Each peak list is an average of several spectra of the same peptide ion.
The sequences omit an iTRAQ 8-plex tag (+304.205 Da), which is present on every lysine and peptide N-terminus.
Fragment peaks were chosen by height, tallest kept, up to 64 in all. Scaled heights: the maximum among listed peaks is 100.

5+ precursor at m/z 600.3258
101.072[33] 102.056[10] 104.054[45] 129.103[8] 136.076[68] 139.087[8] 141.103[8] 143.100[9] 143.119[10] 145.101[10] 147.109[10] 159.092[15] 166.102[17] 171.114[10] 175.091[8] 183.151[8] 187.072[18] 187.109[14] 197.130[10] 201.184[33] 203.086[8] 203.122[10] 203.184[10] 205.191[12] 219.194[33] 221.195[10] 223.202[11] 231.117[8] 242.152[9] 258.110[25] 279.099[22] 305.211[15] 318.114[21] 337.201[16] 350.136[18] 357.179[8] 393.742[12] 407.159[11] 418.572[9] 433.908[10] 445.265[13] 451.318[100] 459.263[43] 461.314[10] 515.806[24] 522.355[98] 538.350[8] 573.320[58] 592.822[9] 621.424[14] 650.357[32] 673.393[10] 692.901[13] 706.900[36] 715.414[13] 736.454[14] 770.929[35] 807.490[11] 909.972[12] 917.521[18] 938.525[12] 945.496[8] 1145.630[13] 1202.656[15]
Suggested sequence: RPDLMIDGPLQYDAAVMADVAK (0.99)
Elemental formula: C118[13C]14H217N33[15N]2O39S2 | Calculated mass: 2996.5925 Da | Share of listed intensity explained: 76% | Protein: Phosphate acetyltransferase (pta, P0A9M8) | Protein positions: 616-637 | Taxon: Escherichia coli
What each peak is:
101.072[33][imm Q] 102.056[10][none] 104.054[45][imm M] 129.103[8][none] 136.076[68][imm Y] 139.087[8][none] 141.103[8][none] 143.100[9][none] 143.119[10][int(AV-28)] 145.101[10][none] 147.109[10][none] 159.092[15][none] 166.102[17][none] 171.114[10][int(AV)] 175.091[8][int(MA-28)] 183.151[8][none] 187.072[18][int(DA)] 187.109[14][none] 197.130[10][none] 201.184[33][none] 203.086[8][int(MA)] 203.122[10][int(VM-28)] 203.184[10][none] 205.191[12][none] 219.194[33][none] 221.195[10][none] 223.202[11][none] 231.117[8][int(VM)] 242.152[9][int(LQ)] 258.110[25][int(DAA)] 279.099[22][int(YD)] 305.211[15][intact tag] 318.114[21][int(MAD)] 337.201[16][b3(2+)] 350.136[18][int(YDA)] 357.179[8][int(DAAV)] 393.742[12][b4(2+)] 407.159[11][int(QYD)] 418.572[9][none] 433.908[10][none] 445.265[13][none] 451.318[100][y1] 459.263[43][b5(2+)] 461.314[10][b1] 515.806[24][b6(2+)] 522.355[98][y2] 538.350[8][none] 573.320[58][b7(2+)] 592.822[9][b8-18(2+)] 621.424[14][y3] 650.357[32][b9(2+)] 673.393[10][b3] 692.901[13][none] 706.900[36][b10(2+)] 715.414[13][none] 736.454[14][y4] 770.929[35][b11(2+)] 807.490[11][y5] 909.972[12][b13(2+)] 917.521[18][b5] 938.525[12][y6] 945.496[8][b14(2+)] 1145.630[13][b7] 1202.656[15][b8]

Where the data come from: Origin (species): Escherichia coli. Spectra were acquired by HCD fragmentation.